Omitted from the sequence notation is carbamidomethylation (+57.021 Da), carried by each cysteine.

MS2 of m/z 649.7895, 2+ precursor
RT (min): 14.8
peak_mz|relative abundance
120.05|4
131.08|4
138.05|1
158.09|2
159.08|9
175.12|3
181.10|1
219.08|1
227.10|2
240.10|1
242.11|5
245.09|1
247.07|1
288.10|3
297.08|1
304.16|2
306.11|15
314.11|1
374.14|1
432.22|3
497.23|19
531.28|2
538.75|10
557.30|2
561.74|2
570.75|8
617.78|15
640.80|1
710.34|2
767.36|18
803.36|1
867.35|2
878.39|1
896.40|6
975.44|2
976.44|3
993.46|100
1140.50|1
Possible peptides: unidentified
Observed mass: 1297.564 Da

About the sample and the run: The sample originates from Caenorhabditis elegans. The sample: material: embryos; treatment: heat stress (26 °C); extract: GFP-Trap immunoprecipitation. Proteolysis: trypsin. Spectra from Orbitrap Exploris 480, fragmentation method HCD.